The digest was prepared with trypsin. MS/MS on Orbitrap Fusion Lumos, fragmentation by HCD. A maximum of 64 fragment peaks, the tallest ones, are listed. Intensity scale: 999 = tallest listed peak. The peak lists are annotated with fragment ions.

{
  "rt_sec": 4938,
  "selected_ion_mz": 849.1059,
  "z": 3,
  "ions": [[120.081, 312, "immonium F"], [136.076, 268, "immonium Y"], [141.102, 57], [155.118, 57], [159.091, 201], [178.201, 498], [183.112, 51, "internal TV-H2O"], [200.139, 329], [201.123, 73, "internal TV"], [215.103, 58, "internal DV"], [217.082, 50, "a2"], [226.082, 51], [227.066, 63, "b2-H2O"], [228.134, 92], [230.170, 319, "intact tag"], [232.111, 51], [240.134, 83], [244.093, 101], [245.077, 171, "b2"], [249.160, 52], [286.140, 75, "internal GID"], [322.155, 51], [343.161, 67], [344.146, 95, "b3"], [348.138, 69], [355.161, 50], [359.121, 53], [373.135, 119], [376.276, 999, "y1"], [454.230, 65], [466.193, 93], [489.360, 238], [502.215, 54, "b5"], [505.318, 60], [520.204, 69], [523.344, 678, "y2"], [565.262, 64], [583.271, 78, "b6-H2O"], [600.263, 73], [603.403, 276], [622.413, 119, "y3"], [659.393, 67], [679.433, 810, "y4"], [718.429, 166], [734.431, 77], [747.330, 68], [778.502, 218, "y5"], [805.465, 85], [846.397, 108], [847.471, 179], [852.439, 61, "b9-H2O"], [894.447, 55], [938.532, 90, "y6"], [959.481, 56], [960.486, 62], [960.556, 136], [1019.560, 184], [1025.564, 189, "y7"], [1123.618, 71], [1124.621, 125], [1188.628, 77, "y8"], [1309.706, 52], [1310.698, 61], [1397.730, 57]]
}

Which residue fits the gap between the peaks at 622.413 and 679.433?
A residue mass of 57.021, that of glycine (G), matches the observed gap of 57.020.

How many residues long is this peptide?
It contains 22 residues.

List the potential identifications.
#1 EDVGTVVGIDLGTTYSC[Carbamidomethyl]VGVFK[TMT6plex], 99%

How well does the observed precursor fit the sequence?
Since the calculated m/z is 849.1068, the error works out to -1.0 ppm.

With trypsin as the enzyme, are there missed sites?
Missed cleavages: none.

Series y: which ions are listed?
y1, y2, y3, y4, y5, y6, y7 and y8.

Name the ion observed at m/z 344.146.
m/z 344.146 is b3: the first 3 residues (EDV), charge 1+.